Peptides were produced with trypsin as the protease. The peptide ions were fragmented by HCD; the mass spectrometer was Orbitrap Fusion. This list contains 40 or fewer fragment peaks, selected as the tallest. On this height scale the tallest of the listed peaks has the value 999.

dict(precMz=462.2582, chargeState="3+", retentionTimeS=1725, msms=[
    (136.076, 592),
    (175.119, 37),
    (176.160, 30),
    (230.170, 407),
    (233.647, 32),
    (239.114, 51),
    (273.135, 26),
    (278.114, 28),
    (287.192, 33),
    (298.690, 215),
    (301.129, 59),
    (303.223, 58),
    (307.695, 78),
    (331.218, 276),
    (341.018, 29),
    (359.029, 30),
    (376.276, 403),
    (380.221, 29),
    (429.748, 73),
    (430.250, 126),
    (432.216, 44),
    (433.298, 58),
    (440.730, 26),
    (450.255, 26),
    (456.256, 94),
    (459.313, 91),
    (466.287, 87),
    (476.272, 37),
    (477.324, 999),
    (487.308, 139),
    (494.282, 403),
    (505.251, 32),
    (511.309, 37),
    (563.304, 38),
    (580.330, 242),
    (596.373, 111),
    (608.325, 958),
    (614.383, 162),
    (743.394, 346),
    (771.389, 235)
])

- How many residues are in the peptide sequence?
  It contains 7 residues.

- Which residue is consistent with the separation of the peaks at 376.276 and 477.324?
  For a gap of 101.048, the match is threonine (T), with residue mass 101.048.

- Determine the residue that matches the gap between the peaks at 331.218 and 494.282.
  The separation is 163.064, consistent with tyrosine (Y) at residue mass 163.063.

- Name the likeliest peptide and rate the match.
  [+229.1629]-TYNYHTK[+229.1629], probability 99%

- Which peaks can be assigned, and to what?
  y1 376.276; y2 477.324; y3 614.383; y3++ 307.695; b1 331.218; b2 494.282; b3 608.325; b4 771.389; b6++ 505.251; y2-H2O 459.313; y3-H2O 596.373; y3-H2O++ 298.690; y4-H2O++ 380.221; b2-H2O 476.272; a1 303.223; a2 466.287; a3 580.330; a4 743.394; precursor-H2O+++ 456.256; int(HT) 239.114; int(YH-CO) 273.135; int(YN) 278.114; int(YH) 301.129; Imm-Y 136.076; cleaved tag 230.170